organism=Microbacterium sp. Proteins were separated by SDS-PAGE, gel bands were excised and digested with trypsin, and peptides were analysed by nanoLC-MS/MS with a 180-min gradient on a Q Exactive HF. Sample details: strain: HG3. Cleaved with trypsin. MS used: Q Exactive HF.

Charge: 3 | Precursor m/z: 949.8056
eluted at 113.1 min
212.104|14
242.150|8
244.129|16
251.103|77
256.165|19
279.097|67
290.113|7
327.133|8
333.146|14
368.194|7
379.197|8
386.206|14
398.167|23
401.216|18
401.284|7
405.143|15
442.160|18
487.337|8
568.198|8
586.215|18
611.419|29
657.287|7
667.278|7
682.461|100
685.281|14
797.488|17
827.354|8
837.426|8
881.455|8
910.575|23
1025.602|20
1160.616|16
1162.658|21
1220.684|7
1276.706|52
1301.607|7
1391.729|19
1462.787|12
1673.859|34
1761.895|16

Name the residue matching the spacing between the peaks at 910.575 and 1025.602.
The gap amounts to 115.027; the matching residue is aspartate (D) at residue mass 115.027.

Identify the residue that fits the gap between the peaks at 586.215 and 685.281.
It works out to 99.066, which fits valine (V) (residue mass 99.068).

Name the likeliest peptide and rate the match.
DYYSGVAALFSPNADGGHDLDAPILIR
Estimated confidence: high, 99%
Next best: n/a

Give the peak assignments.
y_3 at 401.284, y_5 at 611.419, y_6 at 682.461, y_7 at 797.488, y_8 at 910.575, y_9 at 1025.602, y_10 at 1162.658, y_12 at 1276.706, y_13 at 1391.729, y_14 at 1462.787, y_16 at 1673.859, y_16²⁺ at 837.426, b_2 at 279.097, b_3 at 442.160, b_5 at 586.215, b_6 at 685.281, b_8 at 827.354, b_5-H2O at 568.198, b_6-H2O at 667.278, a_2 at 251.103, a_6 at 657.287, internal PN at 212.104, internal VAA at 242.150, internal SGV at 244.129, internal AAL at 256.165, internal YY at 327.133, internal PNAD at 398.167

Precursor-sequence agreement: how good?
By calculation the m/z is 949.8031, which means an error of +2.6 ppm.